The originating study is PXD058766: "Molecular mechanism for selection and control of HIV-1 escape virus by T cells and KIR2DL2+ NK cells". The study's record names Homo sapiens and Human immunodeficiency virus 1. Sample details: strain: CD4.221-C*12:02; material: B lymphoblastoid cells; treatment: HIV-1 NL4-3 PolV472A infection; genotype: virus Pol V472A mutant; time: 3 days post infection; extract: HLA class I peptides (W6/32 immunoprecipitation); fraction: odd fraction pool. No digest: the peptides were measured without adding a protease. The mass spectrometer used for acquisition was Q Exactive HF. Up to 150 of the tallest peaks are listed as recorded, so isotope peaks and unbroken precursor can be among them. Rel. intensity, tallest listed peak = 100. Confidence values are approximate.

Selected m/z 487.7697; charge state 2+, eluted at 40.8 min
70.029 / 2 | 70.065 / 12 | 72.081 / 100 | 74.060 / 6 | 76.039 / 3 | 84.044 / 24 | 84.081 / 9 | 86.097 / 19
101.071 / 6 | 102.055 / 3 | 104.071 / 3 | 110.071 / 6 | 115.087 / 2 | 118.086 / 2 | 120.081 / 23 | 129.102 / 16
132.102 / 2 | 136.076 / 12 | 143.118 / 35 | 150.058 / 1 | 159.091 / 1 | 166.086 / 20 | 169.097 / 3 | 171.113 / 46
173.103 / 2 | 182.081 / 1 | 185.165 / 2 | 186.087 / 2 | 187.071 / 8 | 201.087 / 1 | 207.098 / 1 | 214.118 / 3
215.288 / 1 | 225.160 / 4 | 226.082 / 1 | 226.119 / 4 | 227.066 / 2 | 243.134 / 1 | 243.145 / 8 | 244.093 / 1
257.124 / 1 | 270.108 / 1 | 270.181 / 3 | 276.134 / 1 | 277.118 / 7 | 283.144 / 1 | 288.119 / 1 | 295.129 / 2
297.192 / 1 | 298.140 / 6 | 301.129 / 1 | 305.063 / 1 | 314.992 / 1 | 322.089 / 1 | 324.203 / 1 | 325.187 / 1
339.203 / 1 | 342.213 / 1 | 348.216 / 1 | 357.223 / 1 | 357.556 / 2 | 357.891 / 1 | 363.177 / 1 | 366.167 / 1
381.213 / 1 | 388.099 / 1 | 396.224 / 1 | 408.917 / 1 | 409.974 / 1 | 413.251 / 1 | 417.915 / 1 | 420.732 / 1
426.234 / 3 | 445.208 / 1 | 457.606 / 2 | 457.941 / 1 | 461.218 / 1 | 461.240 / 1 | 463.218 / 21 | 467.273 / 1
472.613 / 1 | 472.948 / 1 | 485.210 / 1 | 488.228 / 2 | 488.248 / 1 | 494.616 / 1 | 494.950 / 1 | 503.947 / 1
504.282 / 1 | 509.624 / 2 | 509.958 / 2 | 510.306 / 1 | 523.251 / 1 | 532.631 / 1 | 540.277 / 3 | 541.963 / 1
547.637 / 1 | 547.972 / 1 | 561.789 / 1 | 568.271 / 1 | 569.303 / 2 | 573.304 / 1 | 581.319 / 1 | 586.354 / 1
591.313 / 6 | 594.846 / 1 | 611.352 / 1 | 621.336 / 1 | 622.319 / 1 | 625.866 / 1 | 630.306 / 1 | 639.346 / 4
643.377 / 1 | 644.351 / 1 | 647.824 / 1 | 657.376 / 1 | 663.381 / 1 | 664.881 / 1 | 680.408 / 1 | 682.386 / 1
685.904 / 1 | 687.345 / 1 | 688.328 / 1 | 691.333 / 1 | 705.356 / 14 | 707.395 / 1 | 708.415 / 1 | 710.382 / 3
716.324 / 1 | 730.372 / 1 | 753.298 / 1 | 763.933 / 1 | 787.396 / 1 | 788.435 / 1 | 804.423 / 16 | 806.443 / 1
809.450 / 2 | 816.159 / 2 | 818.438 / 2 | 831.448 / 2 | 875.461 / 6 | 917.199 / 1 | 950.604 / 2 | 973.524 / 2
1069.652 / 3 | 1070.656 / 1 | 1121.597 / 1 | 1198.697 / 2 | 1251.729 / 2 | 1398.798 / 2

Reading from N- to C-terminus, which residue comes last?
Phenylalanine (F).

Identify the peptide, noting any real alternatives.
  VAVNKPAEF (very strong, 99%)

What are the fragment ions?
166.086: y1
295.129: y2
366.167: y3
463.218: y4
591.313: y5
705.356: y6
804.423: y7
875.461: y8
171.113: b2
270.181: b3
680.408: b7
809.450: b8
277.118: y2-H2O
445.208: y4-H2O
573.304: y5-H2O
687.345: y6-H2O
688.328: y6-NH3
787.396: y7-NH3
663.381: b7-NH3
396.224: b8-H2O 2+
143.118: a2
169.097: internal PA
201.087: internal AE
214.118: internal VN
243.145: internal NK
297.192: internal KPA
298.140: internal PAE
342.213: internal VNK
413.251: internal AVNK
426.234: internal KPAE
70.065: immonium P
72.081: immonium V
84.044: immonium E-H2O
84.081: immonium K-NH3
102.055: immonium E
120.081: immonium F

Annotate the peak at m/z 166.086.
The ion at m/z 166.086 is y1, corresponding to the last residue (F), charge 1+.

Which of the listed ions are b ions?
b2, b3, b7 and b8.

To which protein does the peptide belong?
Filamin-A (FLNA, P21333, Homo sapiens), residues 687 to 695.